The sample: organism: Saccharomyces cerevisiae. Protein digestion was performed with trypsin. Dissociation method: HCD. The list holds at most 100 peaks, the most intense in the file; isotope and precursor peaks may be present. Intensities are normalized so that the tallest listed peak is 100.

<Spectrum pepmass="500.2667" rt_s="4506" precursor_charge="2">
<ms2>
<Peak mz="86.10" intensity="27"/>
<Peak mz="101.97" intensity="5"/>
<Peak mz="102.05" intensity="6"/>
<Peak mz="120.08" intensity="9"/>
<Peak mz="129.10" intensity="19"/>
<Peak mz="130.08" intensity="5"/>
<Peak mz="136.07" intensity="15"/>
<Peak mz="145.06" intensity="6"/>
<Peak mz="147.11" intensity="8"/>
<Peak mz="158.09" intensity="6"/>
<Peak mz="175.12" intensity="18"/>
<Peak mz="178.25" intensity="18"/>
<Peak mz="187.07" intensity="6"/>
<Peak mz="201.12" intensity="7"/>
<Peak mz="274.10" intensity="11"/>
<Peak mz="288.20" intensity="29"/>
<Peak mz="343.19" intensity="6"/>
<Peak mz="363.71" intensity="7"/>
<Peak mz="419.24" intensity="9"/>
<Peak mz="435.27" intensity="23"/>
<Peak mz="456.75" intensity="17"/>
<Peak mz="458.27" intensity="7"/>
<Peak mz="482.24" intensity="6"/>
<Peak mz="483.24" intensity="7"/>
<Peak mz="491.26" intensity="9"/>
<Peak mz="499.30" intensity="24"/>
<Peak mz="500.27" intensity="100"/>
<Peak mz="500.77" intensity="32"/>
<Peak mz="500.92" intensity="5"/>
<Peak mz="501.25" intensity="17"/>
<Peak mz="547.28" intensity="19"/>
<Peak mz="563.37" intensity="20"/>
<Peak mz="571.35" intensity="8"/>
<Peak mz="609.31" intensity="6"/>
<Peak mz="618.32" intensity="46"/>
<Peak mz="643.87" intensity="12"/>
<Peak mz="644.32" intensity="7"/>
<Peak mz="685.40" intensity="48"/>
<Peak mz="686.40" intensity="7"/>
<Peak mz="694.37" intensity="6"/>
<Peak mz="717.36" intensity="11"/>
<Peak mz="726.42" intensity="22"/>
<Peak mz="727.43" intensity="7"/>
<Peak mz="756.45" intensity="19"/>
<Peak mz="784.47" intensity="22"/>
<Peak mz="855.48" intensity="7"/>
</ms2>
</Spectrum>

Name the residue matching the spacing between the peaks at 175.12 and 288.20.
A difference of 113.08 is observed; it matches leucine or isoleucine (L/I), residue mass 113.08.

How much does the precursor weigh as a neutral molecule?
Result 998.519 Da; calc: (m/z − 1.00728) × 2.

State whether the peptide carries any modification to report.
Modifications to report: none.

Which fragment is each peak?
175.12 y1 +R, 288.20 y2 +L, 435.27 y3 +F, 563.37 y4 +K, 726.42 y5 +Y, 363.71 y5 2+, 855.48 y6 +E, 456.75 y7 2+ +G, 145.06 b2 +SG, 274.10 b3 +E, 158.09 y1-NH3, 419.24 y6-H2O 2+, 491.26 parent-H2O 2+, 187.07 internal GE, 86.10 imm(L/I), 102.05 imm(E), 120.08 imm(F), 136.07 imm(Y), 727.43 y5 isotope

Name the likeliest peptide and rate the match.
SGEYKFLR
Est. probability: 0.99
Alternatives: nothing close

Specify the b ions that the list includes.
b2 and b3.